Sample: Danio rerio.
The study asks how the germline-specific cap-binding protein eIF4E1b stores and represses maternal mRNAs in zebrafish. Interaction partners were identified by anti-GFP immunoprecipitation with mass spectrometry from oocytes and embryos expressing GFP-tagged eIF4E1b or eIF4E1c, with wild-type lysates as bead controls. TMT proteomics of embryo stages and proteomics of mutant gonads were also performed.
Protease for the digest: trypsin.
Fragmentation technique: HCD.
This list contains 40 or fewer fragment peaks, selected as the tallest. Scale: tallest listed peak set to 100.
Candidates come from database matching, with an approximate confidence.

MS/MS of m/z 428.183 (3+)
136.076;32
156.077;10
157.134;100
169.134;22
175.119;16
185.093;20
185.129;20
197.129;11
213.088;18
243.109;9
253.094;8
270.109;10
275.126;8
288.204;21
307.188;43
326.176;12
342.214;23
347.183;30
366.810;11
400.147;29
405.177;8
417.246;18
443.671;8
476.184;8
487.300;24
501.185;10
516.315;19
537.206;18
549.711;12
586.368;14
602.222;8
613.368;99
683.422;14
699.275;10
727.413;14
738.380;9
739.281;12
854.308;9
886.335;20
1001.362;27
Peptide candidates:
#1 ALPDGYEHHDE [0.99]
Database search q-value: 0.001
Source protein: Cytochrome c oxidase subunit 6A1, mitochondrial isoform X1 (cox6a1, A0AC58G6A6)
Protein's organism: Danio rerio
Termini: one end was not made by the enzyme
Order taken from the database: A1-L2, G5-E7, H9-E11
Fragment assignments: 400.147 y3 | 537.206 y4 | 886.335 y7 | 443.671 y7++ | 1001.362 y8 | 501.185 y8++ | 549.711 y9++ | 366.810 y9+++ | 185.129 b2 | 157.134 a2 | 270.109 internal-PDG | 699.275 internal-PDGYEH | 136.076 imm(Y)